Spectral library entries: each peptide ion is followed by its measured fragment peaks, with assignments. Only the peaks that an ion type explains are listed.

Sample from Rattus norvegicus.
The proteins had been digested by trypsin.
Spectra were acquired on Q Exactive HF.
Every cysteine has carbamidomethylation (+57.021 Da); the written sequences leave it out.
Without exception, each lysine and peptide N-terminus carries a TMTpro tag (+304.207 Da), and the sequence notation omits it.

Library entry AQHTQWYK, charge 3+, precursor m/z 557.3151
110.071 = 100 (imm. H)
136.076 = 8 (imm. Y)
159.092 = 9 (imm. W)
221.103 = 5 (HT-H2O internal)
230.113 = 9 (TQ internal)
239.114 = 4 (HT internal)
305.214 = 14 (whole tag)
348.257 = 6 (a1)
376.252 = 27 (b1)
451.320 = 63 (y1)
476.315 = 9 (a2)
504.310 = 95 (b2)
613.375 = 26 (a3)
614.383 = 68 (y2)
641.369 = 48 (b3)
714.419 = 15 (a4)
724.406 = 49 (b4-H2O)
742.416 = 34 (b4)
783.436 = 5 (y3-NH3)
800.463 = 45 (y3)
842.479 = 7 (a5)
852.464 = 22 (b5-H2O)
870.475 = 24 (b5)
911.494 = 13 (y4-NH3)
928.520 = 10 (y4)
1028.559 = 6 (a6)
1029.569 = 9 (y5)
1056.554 = 7 (b6)
1148.616 = 4 (y6-H2O)
1219.617 = 4 (b7)
Reliability: 99%

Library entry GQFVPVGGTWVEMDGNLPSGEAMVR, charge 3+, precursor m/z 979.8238
120.081 = 3 (imm. F)
159.092 = 28 (imm. W)
169.133 = 4 (VP-CO internal)
175.119 = 9 (y1)
197.128 = 3 (VP internal)
229.118 = 2 (VE internal)
254.150 = 3 (PVG internal)
274.187 = 3 (y2)
311.171 = 3 (PVGG internal)
405.228 = 3 (y3)
412.219 = 4 (NLPS internal)
476.265 = 8 (y4)
490.294 = 8 (b2)
573.235 = 2 (PSGEAM internal)
598.298 = 3 (PVGGTW internal)
609.368 = 5 (a3)
637.363 = 32 (b3)
662.329 = 4 (y6)
708.437 = 11 (a4)
736.431 = 100 (b4)
749.360 = 5 (y7)
828.403 = 2 (y8-H2O)
829.387 = 4 (y8-NH3)
833.484 = 4 (b5)
846.413 = 86 (y8)
904.559 = 2 (a6)
932.552 = 17 (b6)
959.498 = 12 (y9)
989.574 = 5 (b7)
1046.599 = 5 (b8)
1073.543 = 5 (y10)
1113.533 = 2 (y11-NH3)
1130.561 = 23 (y11)
1147.643 = 18 (b9)
1228.563 = 2 (y12-NH3)
1245.589 = 15 (y12)
1315.712 = 17 (b10-H2O)
1333.722 = 3 (b10)
1376.630 = 11 (y13)
1432.791 = 3 (b11)
1487.661 = 2 (y14-H2O)
1488.649 = 3 (y14-NH3)
1505.672 = 14 (y14)
1604.740 = 6 (y15)
Reliability: 99%

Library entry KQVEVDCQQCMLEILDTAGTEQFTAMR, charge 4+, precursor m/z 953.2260
175.119 = 6 (y1)
215.139 = 3 (LE-CO internal)
243.134 = 6 (LE internal)
289.097 = 3 (CQ internal)
292.078 = 3 (CM internal)
306.159 = 3 (y2)
374.174 = 2 (MLE internal)
377.196 = 5 (y3)
478.244 = 5 (y4)
625.313 = 6 (y5)
737.516 = 3 (b1)
753.371 = 10 (y6)
865.575 = 3 (b2)
882.413 = 10 (y7)
964.643 = 10 (b3)
983.461 = 11 (y8)
1022.469 = 7 (y9-H2O)
1040.482 = 55 (y9)
1093.508 = 2 (y10-H2O)
1093.685 = 22 (b4)
1111.520 = 20 (y10)
1192.754 = 32 (b5)
1194.557 = 3 (y11-H2O)
1212.567 = 17 (y11)
1307.782 = 39 (b6)
1309.582 = 8 (y22++)
1327.594 = 25 (y12)
1422.666 = 6 (y13-H2O)
1439.818 = 4 (a7)
1440.677 = 15 (y13)
1467.812 = 25 (b7)
1553.762 = 5 (y14)
1567.876 = 6 (a8)
1577.861 = 2 (b8-H2O)
1595.870 = 45 (b8)
1682.806 = 3 (y15)
1695.933 = 7 (a9)
1705.908 = 5 (b9-H2O)
1723.928 = 72 (b9)
1855.964 = 16 (a10)
1866.935 = 10 (b10-NH3)
1883.959 = 100 (b10)
1987.006 = 6 (a11)
1997.975 = 7 (b11-NH3)
2014.999 = 46 (b11)
2100.090 = 3 (a12)
2111.059 = 3 (b12-NH3)
2128.083 = 24 (b12)
2229.132 = 4 (a13)
2240.103 = 4 (b13-NH3)
2257.126 = 51 (b13)
2370.210 = 7 (b14)
Reliability: 99%

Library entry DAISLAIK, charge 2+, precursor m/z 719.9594
305.214 = 6 (whole tag)
420.241 = 16 (b1)
451.320 = 24 (y1)
463.284 = 2 (a2)
491.278 = 15 (b2)
564.404 = 14 (y2)
576.368 = 5 (a3)
604.362 = 17 (b3)
635.441 = 18 (y3)
663.399 = 1 (a4)
673.384 = 4 (b4-H2O)
691.394 = 17 (b4)
710.956 = 2 (parent-H2O++)
748.526 = 7 (y4)
776.483 = 4 (a5)
786.467 = 8 (b5-H2O)
804.478 = 18 (b5)
835.557 = 18 (y5)
847.522 = 2 (a6)
875.515 = 35 (b6)
948.641 = 5 (y6)
960.606 = 1 (a7)
988.600 = 16 (b7)
1019.678 = 8 (y7)
1438.913 = 100 (parent)
Reliability: 99%